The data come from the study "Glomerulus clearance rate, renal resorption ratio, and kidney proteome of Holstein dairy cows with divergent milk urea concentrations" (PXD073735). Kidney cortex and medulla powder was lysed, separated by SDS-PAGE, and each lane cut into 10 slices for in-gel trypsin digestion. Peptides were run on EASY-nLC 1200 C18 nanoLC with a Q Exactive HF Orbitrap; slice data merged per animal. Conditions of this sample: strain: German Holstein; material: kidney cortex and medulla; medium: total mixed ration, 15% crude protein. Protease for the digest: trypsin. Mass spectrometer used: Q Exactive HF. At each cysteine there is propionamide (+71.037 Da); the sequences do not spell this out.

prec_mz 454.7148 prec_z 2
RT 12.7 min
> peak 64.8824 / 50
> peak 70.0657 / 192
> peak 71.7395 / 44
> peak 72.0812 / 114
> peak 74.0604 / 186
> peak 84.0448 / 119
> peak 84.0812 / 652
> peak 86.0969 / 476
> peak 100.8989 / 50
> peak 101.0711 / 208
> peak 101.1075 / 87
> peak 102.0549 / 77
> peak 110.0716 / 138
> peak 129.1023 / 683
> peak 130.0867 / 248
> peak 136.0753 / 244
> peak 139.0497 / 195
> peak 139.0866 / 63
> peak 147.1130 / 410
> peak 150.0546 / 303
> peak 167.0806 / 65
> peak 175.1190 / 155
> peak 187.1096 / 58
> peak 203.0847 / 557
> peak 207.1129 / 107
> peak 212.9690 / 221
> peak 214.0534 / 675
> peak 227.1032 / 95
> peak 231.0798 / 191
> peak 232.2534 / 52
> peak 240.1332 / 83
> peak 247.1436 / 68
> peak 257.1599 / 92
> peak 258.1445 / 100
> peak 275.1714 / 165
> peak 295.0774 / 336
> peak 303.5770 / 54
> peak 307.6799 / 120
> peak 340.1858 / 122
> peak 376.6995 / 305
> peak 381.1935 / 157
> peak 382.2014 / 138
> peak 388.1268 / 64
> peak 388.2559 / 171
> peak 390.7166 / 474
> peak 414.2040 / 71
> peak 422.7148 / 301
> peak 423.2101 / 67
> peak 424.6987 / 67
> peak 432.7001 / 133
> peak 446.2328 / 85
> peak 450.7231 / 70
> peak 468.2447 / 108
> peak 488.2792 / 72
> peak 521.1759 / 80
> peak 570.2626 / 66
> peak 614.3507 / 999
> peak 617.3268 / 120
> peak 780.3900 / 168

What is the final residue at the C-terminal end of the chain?
The residue is lysine (K).

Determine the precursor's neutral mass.
Multiplying (m/z − 1.00728) by 2 gives a neutral mass of 907.415 Da.

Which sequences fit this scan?
M(ox)M(ox)PEIQK [0.99]

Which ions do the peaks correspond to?
immonium P	70.0657
immonium E-H2O	84.0448
immonium K-NH3	84.0812
immonium L/I	86.0969
immonium Q	101.0711
immonium K	101.1075
immonium E	102.0549
y1-H2O	129.1023
y1-NH3	130.0867
y1	147.1130
b2-CH4SO	231.0798
y2-H2O	257.1599
y2-NH3	258.1445
y2	275.1714
b2	295.0774
y5++	307.6799
internal-PEI	340.1858
y6++	381.1935
y3	388.2559
prec-CH4SO++	422.7148
internal-PEIQ	468.2447
b4	521.1759
b5-CH4SO	570.2626
y5	614.3507